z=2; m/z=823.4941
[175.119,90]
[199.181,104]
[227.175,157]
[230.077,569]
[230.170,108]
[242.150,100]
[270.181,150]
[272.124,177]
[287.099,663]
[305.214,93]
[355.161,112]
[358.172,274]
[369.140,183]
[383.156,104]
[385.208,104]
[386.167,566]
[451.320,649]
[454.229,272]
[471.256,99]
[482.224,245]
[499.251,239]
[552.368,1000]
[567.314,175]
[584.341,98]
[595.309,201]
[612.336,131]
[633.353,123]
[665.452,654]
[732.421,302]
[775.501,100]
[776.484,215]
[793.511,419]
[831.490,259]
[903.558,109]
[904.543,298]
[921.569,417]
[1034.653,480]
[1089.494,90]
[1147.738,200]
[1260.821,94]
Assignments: 451.320 -> y1, 552.368 -> y2, 665.452 -> y3, 793.511 -> y4, 921.569 -> y5, 1034.653 -> y6, 1147.738 -> y7, 1260.821 -> y8, 230.077 -> b2, 287.099 -> b3, 386.167 -> b4, 499.251 -> b5, 612.336 -> b6, 775.501 -> y4-H2O, 776.484 -> y4-NH3, 903.558 -> y5-H2O, 904.543 -> y5-NH3, 369.140 -> b4-NH3, 482.224 -> b5-NH3, 595.309 -> b6-NH3, 358.172 -> a4, 471.256 -> a5, 584.341 -> a6, 199.181 -> int. LL-CO, 227.175 -> int. LL, 242.150 -> int. LQ, 270.181 -> int. GVL, 272.124 -> int. DGV, 385.208 -> int. DGVL, 305.214 -> whole tag
Suggested sequence: NDGVLLLQQLTK[+304.2071]
Confidence: 0.99
Monoisotopic mass: 1644.9735 Da
Precursor mass error: +0.1 ppm
Intensity explained: 84%
Cleavages seen: 10 of 11
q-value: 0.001
Protein match: General vesicular transport factor p115 (USO1, A0A9F2R6Z6)
Position in protein: 189-200
Neutral mass: 1644.974 Da
Order taken from the database: N1-D2

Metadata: The sample was prepared from Python bivittatus. Protease: trypsin. The mass spectrometer used for acquisition was Q Exactive HF-X. Note that fragments of known charge are reported as if singly charged.